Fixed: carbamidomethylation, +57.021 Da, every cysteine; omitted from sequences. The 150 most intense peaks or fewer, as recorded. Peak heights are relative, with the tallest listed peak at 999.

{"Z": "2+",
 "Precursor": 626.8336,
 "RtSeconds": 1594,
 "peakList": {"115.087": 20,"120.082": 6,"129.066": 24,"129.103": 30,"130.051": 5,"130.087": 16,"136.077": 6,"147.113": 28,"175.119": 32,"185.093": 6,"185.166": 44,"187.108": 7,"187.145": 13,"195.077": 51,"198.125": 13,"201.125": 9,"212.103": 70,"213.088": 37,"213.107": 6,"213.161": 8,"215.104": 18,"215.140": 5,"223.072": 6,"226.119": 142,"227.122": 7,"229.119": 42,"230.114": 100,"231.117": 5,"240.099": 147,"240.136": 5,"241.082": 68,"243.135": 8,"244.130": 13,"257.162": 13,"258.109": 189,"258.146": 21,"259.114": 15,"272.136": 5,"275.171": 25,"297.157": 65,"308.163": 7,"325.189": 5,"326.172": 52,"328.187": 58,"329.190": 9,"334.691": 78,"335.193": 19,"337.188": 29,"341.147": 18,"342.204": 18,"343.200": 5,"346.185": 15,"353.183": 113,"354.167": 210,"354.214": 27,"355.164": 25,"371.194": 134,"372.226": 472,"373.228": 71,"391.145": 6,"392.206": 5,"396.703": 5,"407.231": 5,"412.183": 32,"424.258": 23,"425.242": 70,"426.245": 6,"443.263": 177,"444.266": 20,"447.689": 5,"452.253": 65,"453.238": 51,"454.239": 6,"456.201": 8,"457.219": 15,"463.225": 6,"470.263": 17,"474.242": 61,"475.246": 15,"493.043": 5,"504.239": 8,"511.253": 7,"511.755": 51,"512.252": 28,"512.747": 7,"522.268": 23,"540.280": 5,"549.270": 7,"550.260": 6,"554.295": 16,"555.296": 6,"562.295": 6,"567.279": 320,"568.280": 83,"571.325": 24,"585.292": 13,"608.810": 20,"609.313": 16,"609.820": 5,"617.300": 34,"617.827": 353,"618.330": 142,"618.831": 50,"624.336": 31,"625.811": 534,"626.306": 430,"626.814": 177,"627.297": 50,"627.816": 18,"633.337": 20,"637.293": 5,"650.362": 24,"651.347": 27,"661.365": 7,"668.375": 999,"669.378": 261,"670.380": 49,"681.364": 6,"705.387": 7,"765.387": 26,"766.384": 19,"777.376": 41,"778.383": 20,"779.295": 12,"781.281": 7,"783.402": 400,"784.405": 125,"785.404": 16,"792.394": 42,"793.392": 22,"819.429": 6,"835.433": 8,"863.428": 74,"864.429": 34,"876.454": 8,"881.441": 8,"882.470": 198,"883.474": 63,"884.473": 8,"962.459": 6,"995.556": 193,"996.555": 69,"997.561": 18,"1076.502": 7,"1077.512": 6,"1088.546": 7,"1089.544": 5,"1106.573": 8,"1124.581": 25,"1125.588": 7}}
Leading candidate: QELVDPQAPQK
Estimated probability: 0.99
Formula: C54H89N15O19 | Mass error: +5.4 ppm | Bonds covered: 9 of 10 | Protein: tRNA (guanine-N(7)-)-methyltransferase non-catalytic subunit WDR4 (WDR4, P57081) | Stretches of unproven order: Q1-E2
Annotated peaks: 147.113 [y1]; 275.171 [y2]; 372.226 [y3]; 443.263 [y4]; 571.325 [y5]; 668.375 [y6]; 334.691 [y6++]; 783.402 [y7]; 392.206 [y7++]; 882.470 [y8]; 995.556 [y9]; 258.109 [b2]; 371.194 [b3]; 470.263 [b4]; 585.292 [b5]; 881.441 [b8]; 129.103 [y1-H2O]; 130.087 [y1-NH3]; 257.162 [y2-H2O]; 258.146 [y2-NH3]; 354.214 [y3-H2O]; 554.295 [y5-NH3]; 651.347 [y6-NH3]; 765.387 [y7-H2O]; 240.099 [b2-H2O]; 241.082 [b2-NH3]; 353.183 [b3-H2O]; 354.167 [b3-NH3]; 452.253 [b4-H2O]; 453.238 [b4-NH3]; 567.279 [b5-H2O]; 792.394 [b7-H2O]; 863.428 [b8-H2O]; 1088.546 [b10-H2O]; 230.114 [a2]; 343.200 [a3]; 617.827 [p-H2O++]; 185.093 [internal DP-CO]; 185.166 [internal LV-CO]; 187.108 [internal VD-CO]; 198.125 [internal PQ-CO]; 213.088 [internal DP]; 213.161 [internal LV]; 215.104 [internal VD]; 215.140 [internal EL-CO]; 226.119 [internal PQ]; 243.135 [internal EL]; 297.157 [internal PQA]; 328.187 [internal LVD]; 341.147 [internal DPQ]; 342.204 [internal ELV]; 412.183 [internal DPQA]; 425.242 [internal LVDP]; 522.268 [internal PQAPQ]; 227.122 [internal PQ iso1]; 231.117 [a2 iso1]; 259.114 [b2 iso1]; 329.190 [internal LVD iso1]; 335.193 [y6++ iso1]; 373.228 [y3 iso1]; 426.245 [internal LVDP iso1]; 444.266 [y4 iso1]; 454.239 [b4-NH3 iso1]; 555.296 [y5-NH3 iso1]; 568.280 [b5-H2O iso1]; 618.330 [p-H2O++ iso1]; 618.831 [p-H2O++ iso2]; 669.378 [y6 iso1]; 670.380 [y6 iso2]; 766.384 [y7-H2O iso1]; 784.405 [y7 iso1]; 785.404 [y7 iso2]; 793.392 [b7-H2O iso1]; 864.429 [b8-H2O iso1]; 883.474 [y8 iso1]; 884.473 [y8 iso2]; 996.555 [y9 iso1]; 997.561 [y9 iso2]; 1089.544 [b10-H2O iso1]

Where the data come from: Source species: Homo sapiens. How were the ions fragmented? By HCD.